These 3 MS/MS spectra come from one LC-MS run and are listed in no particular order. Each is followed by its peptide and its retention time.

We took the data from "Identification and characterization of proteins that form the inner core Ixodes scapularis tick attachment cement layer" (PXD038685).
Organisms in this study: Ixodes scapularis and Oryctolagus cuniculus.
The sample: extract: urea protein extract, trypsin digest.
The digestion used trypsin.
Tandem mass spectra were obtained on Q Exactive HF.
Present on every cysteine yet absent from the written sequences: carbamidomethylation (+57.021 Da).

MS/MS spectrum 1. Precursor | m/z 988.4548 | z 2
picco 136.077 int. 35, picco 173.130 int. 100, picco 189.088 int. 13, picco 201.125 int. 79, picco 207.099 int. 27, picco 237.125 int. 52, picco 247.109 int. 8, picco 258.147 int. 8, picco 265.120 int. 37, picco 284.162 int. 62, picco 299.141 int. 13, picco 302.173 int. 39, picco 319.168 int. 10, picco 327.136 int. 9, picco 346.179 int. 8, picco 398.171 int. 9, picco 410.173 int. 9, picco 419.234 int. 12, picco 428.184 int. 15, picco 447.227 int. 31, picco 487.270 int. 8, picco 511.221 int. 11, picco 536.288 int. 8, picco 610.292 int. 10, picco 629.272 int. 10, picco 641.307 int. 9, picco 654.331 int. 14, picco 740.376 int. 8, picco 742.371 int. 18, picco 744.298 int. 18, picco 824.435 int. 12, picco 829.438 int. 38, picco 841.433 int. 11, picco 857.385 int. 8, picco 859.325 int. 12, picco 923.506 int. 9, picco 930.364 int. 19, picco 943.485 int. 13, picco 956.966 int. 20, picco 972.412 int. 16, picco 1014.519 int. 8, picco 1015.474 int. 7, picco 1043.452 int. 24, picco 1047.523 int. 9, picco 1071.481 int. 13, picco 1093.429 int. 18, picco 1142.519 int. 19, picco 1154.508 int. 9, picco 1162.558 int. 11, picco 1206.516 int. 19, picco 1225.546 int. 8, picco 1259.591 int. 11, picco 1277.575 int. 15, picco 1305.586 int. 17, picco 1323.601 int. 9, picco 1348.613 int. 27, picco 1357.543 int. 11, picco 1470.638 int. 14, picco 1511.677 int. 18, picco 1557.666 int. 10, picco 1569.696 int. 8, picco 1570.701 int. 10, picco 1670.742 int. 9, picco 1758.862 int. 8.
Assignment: TVTYYADDTGFHADIVTS 99%
Peak labels: 173.130 a2, 201.125 b2, 284.162 b3-H2O, 237.125 int TY-CO, 302.173 b3, 265.120 int TY, 136.077 Y immonium, 447.227 b4-H2O, 1348.613 y13, 207.099 y2, 1511.677 y14, 742.371 y7, 1277.575 y12, 428.184 int TYY, 189.088 y2-H2O, 299.141 int YY-CO, 1162.558 y11, 610.292 b5-H2O, 1557.666 b14, 1670.742 b15, 1047.523 y10, 410.173 int TYY-H2O, 327.136 int YY, 247.109 int TY-H2O
Retention time: 83.7 min

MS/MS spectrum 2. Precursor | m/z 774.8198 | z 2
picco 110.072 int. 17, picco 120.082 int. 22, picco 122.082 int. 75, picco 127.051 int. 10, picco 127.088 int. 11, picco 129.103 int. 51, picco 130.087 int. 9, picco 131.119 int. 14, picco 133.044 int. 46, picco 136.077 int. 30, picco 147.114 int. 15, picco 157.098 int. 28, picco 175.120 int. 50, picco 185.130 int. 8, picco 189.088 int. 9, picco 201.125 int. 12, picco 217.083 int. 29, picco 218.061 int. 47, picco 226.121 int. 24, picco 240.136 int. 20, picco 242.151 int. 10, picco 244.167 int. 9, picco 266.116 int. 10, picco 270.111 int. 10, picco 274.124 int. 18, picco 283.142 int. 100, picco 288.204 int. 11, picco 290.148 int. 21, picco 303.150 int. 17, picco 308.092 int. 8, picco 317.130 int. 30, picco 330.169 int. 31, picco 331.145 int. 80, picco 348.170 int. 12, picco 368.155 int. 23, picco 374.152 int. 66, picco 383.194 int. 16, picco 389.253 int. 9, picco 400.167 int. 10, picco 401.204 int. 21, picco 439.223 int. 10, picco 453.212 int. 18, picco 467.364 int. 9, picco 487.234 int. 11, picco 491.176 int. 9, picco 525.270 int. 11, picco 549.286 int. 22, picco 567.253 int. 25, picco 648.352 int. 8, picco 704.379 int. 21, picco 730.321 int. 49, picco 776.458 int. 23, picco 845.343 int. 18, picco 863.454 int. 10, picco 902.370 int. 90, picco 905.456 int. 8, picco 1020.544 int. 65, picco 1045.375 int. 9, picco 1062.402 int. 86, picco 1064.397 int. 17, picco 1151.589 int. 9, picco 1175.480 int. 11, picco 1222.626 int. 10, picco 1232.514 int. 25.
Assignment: [+43.0058]-LCGLCGDYNYDR 85% / something unlisted 15%
Peak labels: 902.370 y7, 1062.402 y8, 331.145 int CGL, 374.152 b3, 129.103 a1, 175.120 y1, 730.321 y5, 133.044 C(cam) immonium, 136.077 Y immonium, 317.130 b2, 157.098 b1, 1232.514 y10, 567.253 y4, 290.148 y2, 845.343 y6, 453.212 y3, 1175.480 y9, 487.234 b4, 1045.375 y8-NH3, 491.176 int CGLC
Retention time: 85.2 min

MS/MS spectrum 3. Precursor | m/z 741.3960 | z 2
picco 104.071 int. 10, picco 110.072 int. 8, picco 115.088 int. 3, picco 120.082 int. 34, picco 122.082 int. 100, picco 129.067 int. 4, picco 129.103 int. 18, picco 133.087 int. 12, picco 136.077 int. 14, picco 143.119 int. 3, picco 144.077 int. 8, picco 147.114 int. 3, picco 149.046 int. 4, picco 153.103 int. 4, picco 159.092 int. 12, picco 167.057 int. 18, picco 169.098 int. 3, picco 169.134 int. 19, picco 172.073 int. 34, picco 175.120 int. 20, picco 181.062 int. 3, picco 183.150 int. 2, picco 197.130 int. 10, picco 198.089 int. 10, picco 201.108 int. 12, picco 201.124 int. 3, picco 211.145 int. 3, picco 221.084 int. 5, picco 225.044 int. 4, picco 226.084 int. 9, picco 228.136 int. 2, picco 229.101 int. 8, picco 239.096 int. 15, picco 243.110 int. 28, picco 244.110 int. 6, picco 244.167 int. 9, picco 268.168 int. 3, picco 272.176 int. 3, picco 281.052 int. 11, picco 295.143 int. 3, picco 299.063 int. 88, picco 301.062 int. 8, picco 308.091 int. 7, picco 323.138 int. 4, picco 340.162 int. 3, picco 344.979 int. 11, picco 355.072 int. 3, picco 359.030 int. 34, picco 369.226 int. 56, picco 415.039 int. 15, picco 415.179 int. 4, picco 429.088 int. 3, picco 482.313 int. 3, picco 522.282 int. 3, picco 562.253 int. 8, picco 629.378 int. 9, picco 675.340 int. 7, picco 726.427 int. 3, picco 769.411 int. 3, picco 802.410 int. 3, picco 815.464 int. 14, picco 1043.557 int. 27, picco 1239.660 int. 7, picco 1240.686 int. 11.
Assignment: [+43.0058]-QAPVPMWFIPPR 90%
Peak labels: 369.226 y3, 172.073 b1, 120.082 F immonium, 243.110 b2, 1043.557 y8, 175.120 y1, 815.464 y6, 159.092 W immonium, 629.378 y5, 226.084 b2-NH3, 144.077 a1, 562.253 int PMWF, 1239.660 y10, 675.340 int PMWFI, 415.179 int PMW, 323.138 b3-NH3, 482.313 y4, 522.282 y8++, 272.176 y2, 268.168 int APV, 340.162 b3
Retention time: 119.4 min